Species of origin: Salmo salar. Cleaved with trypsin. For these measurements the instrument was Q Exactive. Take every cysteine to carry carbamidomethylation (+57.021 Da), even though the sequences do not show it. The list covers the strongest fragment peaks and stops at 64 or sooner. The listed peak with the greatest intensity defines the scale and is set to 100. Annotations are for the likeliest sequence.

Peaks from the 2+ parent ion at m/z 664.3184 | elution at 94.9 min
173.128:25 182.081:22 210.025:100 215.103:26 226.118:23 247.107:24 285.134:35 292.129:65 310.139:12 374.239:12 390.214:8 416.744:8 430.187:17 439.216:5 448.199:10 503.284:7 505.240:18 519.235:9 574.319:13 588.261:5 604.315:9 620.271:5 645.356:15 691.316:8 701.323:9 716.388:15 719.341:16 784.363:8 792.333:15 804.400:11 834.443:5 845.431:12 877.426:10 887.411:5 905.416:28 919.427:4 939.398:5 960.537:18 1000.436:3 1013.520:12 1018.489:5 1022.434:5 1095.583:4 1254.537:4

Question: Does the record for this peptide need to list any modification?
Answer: None.

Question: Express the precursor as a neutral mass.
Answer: The neutral mass is 1326.622 Da, from (m/z − 1.00728) × 2.

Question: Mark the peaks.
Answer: 292.13 [y2-H2O+] | 905.42 [b7+] | 215.10 [b2+] | 182.08 [y1+] | 719.34 [b6+] | 310.14 [y2+] | 877.43 [a7+] | 604.32 [b5+] | 701.32 [b6-H2O+] | 1018.49 [b8+] | 887.41 [b7-H2O+]

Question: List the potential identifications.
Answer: VDFNKDWIQY [99%]